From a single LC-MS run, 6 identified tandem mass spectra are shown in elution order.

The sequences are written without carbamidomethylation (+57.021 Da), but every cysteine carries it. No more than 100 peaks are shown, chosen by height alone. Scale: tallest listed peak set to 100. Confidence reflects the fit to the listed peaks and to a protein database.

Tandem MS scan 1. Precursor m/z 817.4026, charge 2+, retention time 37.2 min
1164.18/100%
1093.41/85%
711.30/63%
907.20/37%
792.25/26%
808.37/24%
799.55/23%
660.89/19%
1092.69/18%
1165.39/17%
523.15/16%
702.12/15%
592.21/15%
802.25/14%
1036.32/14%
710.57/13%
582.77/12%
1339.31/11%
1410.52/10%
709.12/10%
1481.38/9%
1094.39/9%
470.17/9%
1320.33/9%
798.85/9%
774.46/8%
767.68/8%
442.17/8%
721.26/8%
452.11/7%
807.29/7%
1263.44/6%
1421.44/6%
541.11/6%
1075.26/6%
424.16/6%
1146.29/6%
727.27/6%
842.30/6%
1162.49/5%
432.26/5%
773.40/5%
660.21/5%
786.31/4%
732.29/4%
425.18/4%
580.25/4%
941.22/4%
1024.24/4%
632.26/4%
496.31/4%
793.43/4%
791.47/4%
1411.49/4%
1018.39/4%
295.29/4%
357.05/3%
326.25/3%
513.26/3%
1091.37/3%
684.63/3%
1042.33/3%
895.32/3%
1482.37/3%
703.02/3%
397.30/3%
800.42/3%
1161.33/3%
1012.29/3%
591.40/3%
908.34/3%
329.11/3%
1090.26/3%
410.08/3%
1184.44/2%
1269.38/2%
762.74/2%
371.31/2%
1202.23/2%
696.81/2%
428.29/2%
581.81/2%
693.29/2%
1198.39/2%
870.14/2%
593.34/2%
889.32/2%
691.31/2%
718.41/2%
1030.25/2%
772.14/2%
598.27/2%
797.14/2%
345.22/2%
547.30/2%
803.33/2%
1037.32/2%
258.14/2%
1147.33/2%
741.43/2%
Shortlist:
#1 VLTGVAGEDAECHAAK(+6) (high)
Modifications: a heavy SILAC label on K16
Elemental formula: C61[13C]6H110N20O25S
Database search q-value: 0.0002
Residues the ladder does not order: none
Ion assignments: {"295.29": "y3", "432.26": "y4", "592.21": "y5", "721.26": "y6", "792.25": "y7", "907.20": "y8", "1036.32": "y9", "1093.41": "y10", "1164.18": "y11", "582.77": "y11++", "1263.44": "y12", "632.26": "y12++", "1320.33": "y13", "660.89": "y13++", "1421.44": "y14", "711.30": "y14++", "767.68": "y15++", "371.31": "b4", "470.17": "b5", "541.11": "b6", "598.27": "b7", "727.27": "b8", "842.30": "b9", "1042.33": "b11", "1339.31": "b13", "1410.52": "b14", "1481.38": "b15", "889.32": "y8-H2O", "1018.39": "y9-H2O", "1075.26": "y10-H2O", "1146.29": "y11-H2O", "452.11": "b5-H2O", "523.15": "b6-H2O", "580.25": "b7-H2O", "709.12": "b8-H2O", "895.32": "b10-H2O", "1024.24": "b11-H2O", "1184.44": "b12-H2O", "442.17": "a5", "513.26": "a6", "808.37": "parent-H2O++", "593.34": "y5 isotope", "793.43": "y7 isotope", "908.34": "y8 isotope", "1037.32": "y9 isotope", "1094.39": "y10 isotope", "1411.49": "b14 isotope", "1482.37": "b15 isotope"}

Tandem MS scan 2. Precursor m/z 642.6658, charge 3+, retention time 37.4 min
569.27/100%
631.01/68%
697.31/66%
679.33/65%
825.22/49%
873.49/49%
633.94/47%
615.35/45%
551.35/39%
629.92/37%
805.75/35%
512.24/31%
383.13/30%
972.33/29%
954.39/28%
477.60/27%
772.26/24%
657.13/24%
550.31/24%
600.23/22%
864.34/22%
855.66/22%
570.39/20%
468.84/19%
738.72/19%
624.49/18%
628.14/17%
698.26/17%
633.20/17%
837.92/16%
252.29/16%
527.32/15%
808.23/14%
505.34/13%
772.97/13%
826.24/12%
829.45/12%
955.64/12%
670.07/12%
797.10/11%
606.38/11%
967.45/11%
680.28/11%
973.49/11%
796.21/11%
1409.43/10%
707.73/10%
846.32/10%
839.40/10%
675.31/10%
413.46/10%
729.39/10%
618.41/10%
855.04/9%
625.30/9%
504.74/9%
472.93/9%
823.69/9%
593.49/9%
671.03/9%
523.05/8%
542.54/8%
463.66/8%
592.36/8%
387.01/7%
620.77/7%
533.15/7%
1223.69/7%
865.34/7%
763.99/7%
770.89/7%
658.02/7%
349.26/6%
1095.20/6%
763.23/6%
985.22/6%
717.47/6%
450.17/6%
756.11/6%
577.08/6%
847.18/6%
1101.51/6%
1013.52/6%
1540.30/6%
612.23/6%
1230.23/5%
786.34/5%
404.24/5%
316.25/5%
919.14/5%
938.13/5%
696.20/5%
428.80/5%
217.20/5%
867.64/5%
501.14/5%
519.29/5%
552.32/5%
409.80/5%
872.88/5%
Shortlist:
#1 GEK(+6)GEPGGAGADGVPGK(+6)DGPR(+6) (high)
Modifications: a heavy SILAC label on K3, a heavy SILAC label on K17 and a heavy SILAC label on R21
Elemental formula: C60[13C]18H126N26O30
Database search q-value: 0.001
Residues the ladder does not order: G1-A9, D12-K17
Ion assignments: {"450.17": "y4", "505.34": "y10++", "569.27": "y12++", "846.32": "b10", "796.21": "b18++", "825.22": "b19++", "873.49": "b20++", "772.26": "b9-NH3", "624.49": "y14-H2O++ or y6-NH3", "633.20": "y14++ or a7", "738.72": "b17++ or y7", "847.18": "b10 isotope"}

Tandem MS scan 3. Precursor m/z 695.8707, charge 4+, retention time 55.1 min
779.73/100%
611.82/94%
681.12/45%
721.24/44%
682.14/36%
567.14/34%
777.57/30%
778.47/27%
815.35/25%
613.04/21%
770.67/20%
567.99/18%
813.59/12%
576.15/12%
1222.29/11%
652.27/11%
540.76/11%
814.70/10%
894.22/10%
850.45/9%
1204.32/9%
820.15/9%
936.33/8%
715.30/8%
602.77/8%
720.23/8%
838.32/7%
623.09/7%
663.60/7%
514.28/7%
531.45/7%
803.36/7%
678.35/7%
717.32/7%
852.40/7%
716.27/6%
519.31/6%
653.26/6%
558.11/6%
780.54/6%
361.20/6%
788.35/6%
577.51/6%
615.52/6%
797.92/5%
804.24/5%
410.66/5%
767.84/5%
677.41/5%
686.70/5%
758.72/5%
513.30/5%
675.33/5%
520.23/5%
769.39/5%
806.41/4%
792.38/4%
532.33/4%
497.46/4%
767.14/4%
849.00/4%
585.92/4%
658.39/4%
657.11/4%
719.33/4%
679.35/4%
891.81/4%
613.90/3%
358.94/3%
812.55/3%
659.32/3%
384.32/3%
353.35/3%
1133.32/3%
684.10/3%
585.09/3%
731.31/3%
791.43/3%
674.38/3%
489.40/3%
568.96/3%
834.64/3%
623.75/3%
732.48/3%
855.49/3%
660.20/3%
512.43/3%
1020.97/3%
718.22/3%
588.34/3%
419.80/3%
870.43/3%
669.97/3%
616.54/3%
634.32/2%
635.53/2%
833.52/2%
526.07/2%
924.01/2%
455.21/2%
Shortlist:
#1 LASVPAGGAVAVSAAPGSAAPAAGSAPAAAEEK(+6) (fairly high)
Modifications: a heavy SILAC label on K33
Elemental formula: C113[13C]6H196N34O42
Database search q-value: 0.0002
Residues the ladder does not order: L1-S13, P16-A23, G24-S25, P27-K33
Ion assignments: {"721.24": "y7", "792.38": "y8", "936.33": "y10", "779.73": "y18++", "815.35": "y19++", "540.76": "b13++", "576.15": "b14++", "1222.29": "b15", "611.82": "b15++", "770.67": "y18-H2O++", "894.22": "b11 or y21++"}

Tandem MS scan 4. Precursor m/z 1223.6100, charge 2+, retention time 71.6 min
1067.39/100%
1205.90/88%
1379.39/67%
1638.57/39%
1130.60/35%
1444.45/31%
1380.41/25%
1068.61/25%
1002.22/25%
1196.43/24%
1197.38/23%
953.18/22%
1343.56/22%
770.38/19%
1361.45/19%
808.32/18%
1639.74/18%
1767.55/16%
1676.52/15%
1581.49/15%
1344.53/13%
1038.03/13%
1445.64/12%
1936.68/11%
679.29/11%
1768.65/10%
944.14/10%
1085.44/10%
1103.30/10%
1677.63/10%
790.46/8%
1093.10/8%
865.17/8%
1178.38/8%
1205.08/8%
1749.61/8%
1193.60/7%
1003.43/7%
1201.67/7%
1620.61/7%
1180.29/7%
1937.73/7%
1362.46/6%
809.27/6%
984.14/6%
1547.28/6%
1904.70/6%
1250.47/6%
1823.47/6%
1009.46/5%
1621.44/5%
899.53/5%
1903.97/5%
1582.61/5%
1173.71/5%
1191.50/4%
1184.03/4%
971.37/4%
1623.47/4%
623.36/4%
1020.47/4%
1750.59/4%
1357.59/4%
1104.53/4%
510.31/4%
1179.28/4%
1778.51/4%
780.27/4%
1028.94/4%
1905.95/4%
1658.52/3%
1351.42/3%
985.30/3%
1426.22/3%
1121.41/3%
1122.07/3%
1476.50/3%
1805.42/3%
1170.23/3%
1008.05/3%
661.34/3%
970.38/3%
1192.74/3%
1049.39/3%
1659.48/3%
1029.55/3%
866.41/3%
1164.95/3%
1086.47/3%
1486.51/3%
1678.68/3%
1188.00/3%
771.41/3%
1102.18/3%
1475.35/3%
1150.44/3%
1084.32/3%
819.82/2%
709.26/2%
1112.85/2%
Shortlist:
#1 VSGQGLHEGHTFEPAEFIIDTR(+6) (high)
Modifications: a heavy SILAC label on R22
Elemental formula: C102[13C]6H162N30O35
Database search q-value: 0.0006
Residues the ladder does not order: V1-S2, G3-Q4, G5-L6, A15-E16, I19-R22
Ion assignments: {"770.38": "y6", "970.38": "y8", "1067.39": "y9", "1196.43": "y10", "1343.56": "y11", "1444.45": "y12", "1581.49": "y13", "1638.57": "y14", "819.82": "y14++", "1767.55": "y15", "1904.70": "y16", "1038.03": "y18++", "1130.60": "y20++", "679.29": "b7", "808.32": "b8", "865.17": "b9", "1002.22": "b10", "1103.30": "b11", "1250.47": "b12", "1379.39": "b13", "1476.50": "b14", "1676.52": "b16", "1823.47": "b17", "1936.68": "b18", "1049.39": "y9-H2O", "1178.38": "y10-H2O", "1620.61": "y14-H2O", "1749.61": "y15-H2O", "984.14": "b10-H2O", "1085.44": "b11-H2O", "1361.45": "b13-H2O", "1658.52": "b16-H2O", "780.27": "a8", "1351.42": "a13", "953.18": "y16++ or y8-NH3", "771.41": "y6 isotope", "809.27": "b8 isotope", "1086.47": "b11-H2O isotope", "1197.38": "y10 isotope", "1344.53": "y11 isotope", "1380.41": "b13 isotope", "1445.64": "y12 isotope", "1582.61": "y13 isotope", "1621.44": "y14-H2O isotope", "1639.74": "y14 isotope", "1677.63": "b16 isotope", "1768.65": "y15 isotope", "1937.73": "b18 isotope"}

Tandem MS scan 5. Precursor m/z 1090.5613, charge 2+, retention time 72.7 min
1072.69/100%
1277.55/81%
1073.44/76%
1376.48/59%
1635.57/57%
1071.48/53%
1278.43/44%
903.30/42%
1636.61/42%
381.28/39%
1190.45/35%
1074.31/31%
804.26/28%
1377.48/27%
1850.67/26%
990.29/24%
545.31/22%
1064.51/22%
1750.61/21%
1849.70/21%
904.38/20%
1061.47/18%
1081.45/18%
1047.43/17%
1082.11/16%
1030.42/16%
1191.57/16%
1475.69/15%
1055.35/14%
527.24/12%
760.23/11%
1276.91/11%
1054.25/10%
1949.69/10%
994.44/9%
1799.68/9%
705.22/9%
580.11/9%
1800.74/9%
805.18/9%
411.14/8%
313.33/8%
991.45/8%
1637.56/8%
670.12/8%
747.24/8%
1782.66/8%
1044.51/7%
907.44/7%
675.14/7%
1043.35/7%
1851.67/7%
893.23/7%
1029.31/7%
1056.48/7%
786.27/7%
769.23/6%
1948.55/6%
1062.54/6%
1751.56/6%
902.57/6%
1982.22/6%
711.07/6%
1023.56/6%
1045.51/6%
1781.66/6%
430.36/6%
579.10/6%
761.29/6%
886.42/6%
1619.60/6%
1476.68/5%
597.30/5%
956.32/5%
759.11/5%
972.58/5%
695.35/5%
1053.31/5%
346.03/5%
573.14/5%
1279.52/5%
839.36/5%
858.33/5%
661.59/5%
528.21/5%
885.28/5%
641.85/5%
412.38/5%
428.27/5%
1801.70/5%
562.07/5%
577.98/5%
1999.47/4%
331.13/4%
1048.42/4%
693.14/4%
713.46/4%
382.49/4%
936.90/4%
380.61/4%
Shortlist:
#1 K(+6)PVVDCVVSVPSFYTDAER(+6) (high)
Modifications: a heavy SILAC label on K1 and a heavy SILAC label on R19
Elemental formula: C84[13C]12H150N24O31S
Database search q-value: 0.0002
Residues the ladder does not order: P2-V3, V10-P11, S12-F13, Y14-D16, A17-R19
Ion assignments: {"760.23": "y6", "994.44": "y8", "1190.45": "y10", "1277.55": "y11", "1376.48": "y12", "1475.69": "y13", "1635.57": "y14", "1750.61": "y15", "1849.70": "y16", "1023.56": "y18++", "331.13": "b3", "705.22": "b6", "804.26": "b7", "903.30": "b8", "990.29": "b9", "1799.68": "b16", "579.10": "y5-H2O", "580.11": "y5-NH3", "527.24": "b5-H2O", "786.27": "b7-H2O", "885.28": "b8-H2O", "886.42": "b8-NH3", "1071.48": "b10-H2O", "1781.66": "b16-H2O", "1782.66": "b16-NH3", "1061.47": "a10", "545.31": "b5 or b10++", "1081.45": "parent-H2O++", "761.29": "y6 isotope", "805.18": "b7 isotope", "904.38": "b8 isotope", "991.45": "b9 isotope", "1191.57": "y10 isotope", "1278.43": "y11 isotope", "1377.48": "y12 isotope", "1476.68": "y13 isotope", "1636.61": "y14 isotope", "1751.56": "y15 isotope", "1800.74": "b16 isotope", "1850.67": "y16 isotope"}

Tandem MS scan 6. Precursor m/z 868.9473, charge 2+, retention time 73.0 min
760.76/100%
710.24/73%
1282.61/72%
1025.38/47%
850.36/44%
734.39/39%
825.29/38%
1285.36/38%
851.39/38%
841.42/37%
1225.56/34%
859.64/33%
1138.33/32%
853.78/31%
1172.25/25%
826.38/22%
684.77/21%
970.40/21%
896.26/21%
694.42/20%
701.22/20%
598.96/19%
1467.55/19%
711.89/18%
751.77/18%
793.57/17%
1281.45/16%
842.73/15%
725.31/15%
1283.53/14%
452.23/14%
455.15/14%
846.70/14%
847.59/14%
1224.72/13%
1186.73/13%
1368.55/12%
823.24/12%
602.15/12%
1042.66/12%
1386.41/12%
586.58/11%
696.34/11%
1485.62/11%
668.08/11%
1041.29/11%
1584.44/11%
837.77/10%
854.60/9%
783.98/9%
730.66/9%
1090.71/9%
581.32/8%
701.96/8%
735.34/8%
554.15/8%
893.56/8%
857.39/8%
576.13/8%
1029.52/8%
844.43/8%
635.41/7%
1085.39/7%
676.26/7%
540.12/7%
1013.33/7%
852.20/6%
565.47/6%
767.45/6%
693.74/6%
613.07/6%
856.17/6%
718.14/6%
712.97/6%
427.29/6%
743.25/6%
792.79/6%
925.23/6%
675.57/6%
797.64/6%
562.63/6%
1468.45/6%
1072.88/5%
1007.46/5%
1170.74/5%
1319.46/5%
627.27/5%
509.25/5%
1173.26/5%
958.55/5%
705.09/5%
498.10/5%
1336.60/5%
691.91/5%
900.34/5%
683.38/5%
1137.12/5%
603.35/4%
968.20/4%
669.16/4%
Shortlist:
#1 SETHGSLEEAMLTVVK(+6) (high)
Modifications: a heavy SILAC label on K16
Elemental formula: C67[13C]6H123N19O27S
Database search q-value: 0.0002
Residues the ladder does not order: none
Ion assignments: {"452.23": "y4", "696.34": "y6", "767.45": "y7", "896.26": "y8", "1025.38": "y9", "1138.33": "y10", "1225.56": "y11", "1282.61": "y12", "710.24": "y13++", "760.76": "y14++", "825.29": "y15++", "455.15": "b4", "598.96": "b6", "711.89": "b7", "841.42": "b8", "970.40": "b9", "1041.29": "b10", "1172.25": "b11", "586.58": "b11++", "1285.36": "b12", "1386.41": "b13", "1485.62": "b14", "1584.44": "b15", "1007.46": "y9-H2O", "823.24": "b8-H2O", "1368.55": "b13-H2O", "1467.55": "b14-H2O", "1013.33": "a10", "859.64": "parent-H2O++", "712.97": "b7 isotope", "1173.26": "b11 isotope", "1283.53": "y12 isotope", "1468.45": "b14-H2O isotope"}

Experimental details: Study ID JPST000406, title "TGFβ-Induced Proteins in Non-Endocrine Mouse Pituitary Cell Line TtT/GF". The sample comes from Mus musculus. The sample: strain: TtT/GF; material: cultured cells; silac mix: vehicle (light) and TGFβ (heavy); fraction: fraction 5. The enzyme used for digestion was trypsin. The measurements were made on LTQ Orbitrap. Expect fragment mass errors of up to 0.5 m/z.